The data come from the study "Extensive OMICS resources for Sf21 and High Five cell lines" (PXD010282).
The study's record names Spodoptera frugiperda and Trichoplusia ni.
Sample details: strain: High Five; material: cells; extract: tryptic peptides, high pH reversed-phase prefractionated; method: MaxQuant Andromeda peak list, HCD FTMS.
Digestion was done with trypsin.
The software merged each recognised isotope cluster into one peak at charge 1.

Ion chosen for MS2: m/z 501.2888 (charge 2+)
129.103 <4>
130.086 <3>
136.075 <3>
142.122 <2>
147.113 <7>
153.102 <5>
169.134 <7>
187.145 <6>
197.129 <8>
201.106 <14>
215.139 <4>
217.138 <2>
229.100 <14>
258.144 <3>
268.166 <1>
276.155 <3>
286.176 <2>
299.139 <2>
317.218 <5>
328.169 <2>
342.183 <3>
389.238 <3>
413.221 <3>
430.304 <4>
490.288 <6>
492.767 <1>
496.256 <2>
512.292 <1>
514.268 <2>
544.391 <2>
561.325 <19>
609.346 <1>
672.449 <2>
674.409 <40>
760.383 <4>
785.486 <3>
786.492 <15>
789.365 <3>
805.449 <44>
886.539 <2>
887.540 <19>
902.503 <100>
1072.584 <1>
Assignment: VPMIATLEK
Probability correct: 99%
Molecular formula: C45H80N10O13S
Calculated mass: 1000.5627 Da
Mass error: +0.3 ppm
Intensity explained: 79%
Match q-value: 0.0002
Source protein: Lysine--tRNA ligase (LOC113493447, A0A7E5VG71)
Protein positions: 395-403
Species: Trichoplusia ni
Neutral mass: 1000.563 Da
Fragment assignments: 129.10: y1-H2O | 130.09: y1-NH3 | 147.11: y1 | 169.13: a2 | 187.15: internal TL-CO | 197.13: b2 | 201.11: internal PM-CO | 215.14: internal TL | 229.10: internal PM | 258.14: y2-H2O | 268.17: internal IAT-H2O | 276.16: y2 | 286.18: internal IAT | 328.17: b3 | 342.18: internal PMI | 389.24: y3 | 413.22: internal PMIA | 490.29: y4 | 512.29: b5 | 514.27: internal PMIAT | 561.33: y5 | 674.41: y6 | 805.45: y7 | 902.50: y8